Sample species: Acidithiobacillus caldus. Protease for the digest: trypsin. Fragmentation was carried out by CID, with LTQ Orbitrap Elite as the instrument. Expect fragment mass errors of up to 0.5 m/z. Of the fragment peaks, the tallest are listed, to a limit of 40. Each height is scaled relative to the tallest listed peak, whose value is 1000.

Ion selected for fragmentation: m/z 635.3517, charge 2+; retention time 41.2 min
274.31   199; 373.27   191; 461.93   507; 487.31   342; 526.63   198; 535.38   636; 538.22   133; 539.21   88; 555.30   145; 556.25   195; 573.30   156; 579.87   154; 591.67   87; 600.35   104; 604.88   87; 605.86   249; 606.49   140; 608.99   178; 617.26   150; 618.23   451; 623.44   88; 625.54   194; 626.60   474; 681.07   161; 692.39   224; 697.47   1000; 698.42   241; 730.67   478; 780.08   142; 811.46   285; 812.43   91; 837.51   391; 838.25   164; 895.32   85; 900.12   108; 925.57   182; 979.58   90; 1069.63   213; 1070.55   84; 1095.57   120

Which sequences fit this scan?
SLGSNNPINVVR
How sure: 0.99

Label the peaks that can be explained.
274.31 y2 | 373.27 y3 | 487.31 y4 | 600.35 y5 | 697.47 y6 | 811.46 y7 | 925.57 y8 | 1069.63 y10 | 535.38 y10(2+) | 573.30 b6 | 1095.57 b11 | 555.30 b6-H2O | 556.25 b6-NH3 | 979.58 b10-NH3 | 626.60 parent-H2O(2+) | 698.42 y6+i | 812.43 y7+i | 1070.55 y10+i

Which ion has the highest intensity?
It is y6 at m/z 697.47: the last 6 residues (PINVVR), charge 1+.